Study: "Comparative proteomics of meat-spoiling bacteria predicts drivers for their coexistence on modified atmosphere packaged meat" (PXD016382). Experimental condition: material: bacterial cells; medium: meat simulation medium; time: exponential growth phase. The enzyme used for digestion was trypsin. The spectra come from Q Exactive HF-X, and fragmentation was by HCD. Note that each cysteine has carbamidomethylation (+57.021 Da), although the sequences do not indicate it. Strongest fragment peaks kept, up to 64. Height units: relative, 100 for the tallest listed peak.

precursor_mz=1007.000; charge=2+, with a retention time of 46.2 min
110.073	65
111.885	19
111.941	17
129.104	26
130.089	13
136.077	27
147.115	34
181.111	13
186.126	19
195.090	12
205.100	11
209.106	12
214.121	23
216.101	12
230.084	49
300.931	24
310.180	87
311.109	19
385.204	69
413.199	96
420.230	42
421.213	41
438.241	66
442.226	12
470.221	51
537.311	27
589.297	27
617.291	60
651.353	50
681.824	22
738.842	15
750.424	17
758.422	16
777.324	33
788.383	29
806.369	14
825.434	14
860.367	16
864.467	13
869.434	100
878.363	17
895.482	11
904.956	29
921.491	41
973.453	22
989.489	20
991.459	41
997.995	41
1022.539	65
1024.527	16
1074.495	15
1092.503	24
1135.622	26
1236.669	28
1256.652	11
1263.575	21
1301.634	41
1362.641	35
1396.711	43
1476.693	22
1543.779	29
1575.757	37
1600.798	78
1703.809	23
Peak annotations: 869.434 = y15^2, 413.199 = b4, 310.180 = y2, 1600.798 = y14, 385.204 = a4, 438.241 = y3, 110.073 = Imm-H, 1022.539 = y9, 617.291 = b6, 470.221 = b5, 651.353 = y5, 1396.711 = y12, 420.230 = y3-H2O, 921.491 = y8, 421.213 = y3-NH3, 991.459 = b9, 997.995 = prec-H2O^2, 1575.757 = b15, 1362.641 = b13, 147.115 = y1, 777.324 = b7, 1543.779 = y13, 788.383 = b15^2, 904.956 = y16^2, 1236.669 = y11, 537.311 = y4, 136.077 = Imm-Y, 589.297 = a6, 1135.622 = y10, 129.104 = y1-H2O, 1092.503 = b10, 1703.809 = b16, 214.121 = NV internal, 973.453 = b9-H2O, 1476.693 = b14, 681.824 = b13^2, 1263.575 = b12, 186.126 = NV-CO internal, 750.424 = y6, 860.367 = b8-H2O, 738.842 = b14^2, 1074.495 = b10-H2O, 181.111 = AH-CO internal, 864.467 = y7, 130.089 = y1-NH3, 442.226 = a5, 209.106 = AH internal, 195.090 = HG internal, 205.100 = b2
Interpretation: GFAHGFCTITGNVNVQYK 0.99
Modified residues: only the fixed ones
Calculated mass: 2011.9574 Da
Bonds covered: 16 of 17
Measured neutral mass: 2011.985 Da